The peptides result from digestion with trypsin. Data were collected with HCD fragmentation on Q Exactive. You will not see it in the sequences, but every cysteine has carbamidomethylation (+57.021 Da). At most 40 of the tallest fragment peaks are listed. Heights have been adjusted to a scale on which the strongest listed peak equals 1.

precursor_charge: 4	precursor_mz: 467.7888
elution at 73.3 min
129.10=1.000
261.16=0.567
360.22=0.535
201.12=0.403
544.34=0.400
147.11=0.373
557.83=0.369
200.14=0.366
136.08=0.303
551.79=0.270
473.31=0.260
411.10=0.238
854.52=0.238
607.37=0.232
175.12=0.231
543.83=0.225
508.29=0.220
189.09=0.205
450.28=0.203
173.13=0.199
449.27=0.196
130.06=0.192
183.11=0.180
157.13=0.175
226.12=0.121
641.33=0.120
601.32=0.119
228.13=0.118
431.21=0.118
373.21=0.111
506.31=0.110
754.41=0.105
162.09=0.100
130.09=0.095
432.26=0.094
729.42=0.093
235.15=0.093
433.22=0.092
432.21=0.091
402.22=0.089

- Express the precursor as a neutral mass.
  Result 1867.126 Da; calc: (m/z − 1.00728) × 4.

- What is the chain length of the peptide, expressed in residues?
  Length: 16 residues.

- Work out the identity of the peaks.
  147.11 = y1 +K, 261.16 = y2 +N, 360.22 = y3 +V, 473.31 = y4 +I, 544.34 = y5 +A, 607.37 = y11²⁺, 228.13 = b2 +NL, 508.29 = b8²⁺, 557.83 = b9²⁺ +V, 129.10 = y1-H2O, 130.09 = y1-NH3, 200.14 = a2

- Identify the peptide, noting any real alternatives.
  NLKWLGFRVPLAIVNK - confident, 99%

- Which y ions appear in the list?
  y1, y2, y3, y4, y5 and y11.

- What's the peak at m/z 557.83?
  The peak at m/z 557.83 comes from b9²⁺, that is, the first 9 residues (NLKWLGFRV), charge 2+.

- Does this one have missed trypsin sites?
  The enzyme failed to cut after K3 and R8, giving a count of 2.